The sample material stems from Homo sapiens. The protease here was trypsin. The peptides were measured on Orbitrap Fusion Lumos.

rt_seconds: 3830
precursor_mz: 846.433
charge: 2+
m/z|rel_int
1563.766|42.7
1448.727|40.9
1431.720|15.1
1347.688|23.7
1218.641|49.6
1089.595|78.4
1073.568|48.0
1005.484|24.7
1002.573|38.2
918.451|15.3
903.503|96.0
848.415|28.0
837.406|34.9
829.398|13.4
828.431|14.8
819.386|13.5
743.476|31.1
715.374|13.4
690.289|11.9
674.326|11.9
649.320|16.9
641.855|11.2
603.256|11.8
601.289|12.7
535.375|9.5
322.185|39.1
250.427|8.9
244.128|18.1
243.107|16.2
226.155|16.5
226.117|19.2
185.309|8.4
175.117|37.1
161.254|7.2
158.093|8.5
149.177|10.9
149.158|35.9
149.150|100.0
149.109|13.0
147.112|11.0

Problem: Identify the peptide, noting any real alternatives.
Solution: KDTEESVC(cam)GATLLLR
Confidence: confident, 99%

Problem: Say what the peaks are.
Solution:
* 158.093 = y1-NH3
* 175.117 = y1
* 226.117 = b2-H2O
* 244.128 = b2
* 603.256 = b5
* 690.289 = b6
* 743.476 = y7
* 903.503 = y8
* 1002.573 = y9
* 1089.595 = y10
* 1218.641 = y11
* 1347.688 = y12
* 1431.720 = y13-NH3
* 1448.727 = y13
* 1563.766 = y14

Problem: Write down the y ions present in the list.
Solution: y1, y7, y8, y9, y10, y11, y12, y13 and y14.

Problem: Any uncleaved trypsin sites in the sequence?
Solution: 1, located after K1.

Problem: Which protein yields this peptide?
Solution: Zinc finger ZZ-type and EF-hand domain-containing protein 1 (ZZEF1, O43149), residues 721 to 735.

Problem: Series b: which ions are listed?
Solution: b2, b5 and b6.